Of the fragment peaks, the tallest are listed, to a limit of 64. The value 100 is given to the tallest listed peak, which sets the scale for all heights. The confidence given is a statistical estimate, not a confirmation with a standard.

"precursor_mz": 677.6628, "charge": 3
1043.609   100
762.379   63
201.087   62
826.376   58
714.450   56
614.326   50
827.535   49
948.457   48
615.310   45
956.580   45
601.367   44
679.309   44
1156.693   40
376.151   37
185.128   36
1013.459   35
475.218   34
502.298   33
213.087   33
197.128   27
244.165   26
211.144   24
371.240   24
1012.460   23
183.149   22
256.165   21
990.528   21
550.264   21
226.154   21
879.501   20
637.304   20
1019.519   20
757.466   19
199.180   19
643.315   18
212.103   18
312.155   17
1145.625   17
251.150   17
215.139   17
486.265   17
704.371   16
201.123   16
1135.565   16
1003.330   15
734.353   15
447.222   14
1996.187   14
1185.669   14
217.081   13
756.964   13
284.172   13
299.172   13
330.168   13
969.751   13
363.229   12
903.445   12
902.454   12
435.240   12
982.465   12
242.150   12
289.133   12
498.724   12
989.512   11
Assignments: y_3 +M[Oxidation]IR 435.240 | y_4 +D 550.264 | y_5 +E 679.309 | y_6 +F 826.376 | y_7 +W 1012.460 | b_6 734.353 | b_9 +VSV 1019.519 | y_3-CH4SO 371.240 | y_4-CH4SO 486.265 | y_5-CH4SO 615.310 | y_6-CH4SO 762.379 | y_7-CH4SO 948.457 | b_8-H2O 902.454
Ranking:
- MKVPDYVSVWFEDM[Oxidation]IR	90%
Molecular formula: C93H139N21O26S2; Mass error: +1.2 ppm; Share of listed intensity explained: 24%; Backbone bonds with an ion: 6 of 15; Species: Chlorobaculum tepidum; Neutral mass: 2029.967 Da; Order not fixed by the main ion series: M1-Y6, V7-V9, M14-R16

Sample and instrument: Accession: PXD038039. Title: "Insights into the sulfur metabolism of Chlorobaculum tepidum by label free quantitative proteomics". The sample material stems from Chlorobaculum tepidum TLS. Sample conditions: material: whole cell lysate; time: 40 hours post incubation. enzyme=trypsin. Ions fragmented via HCD.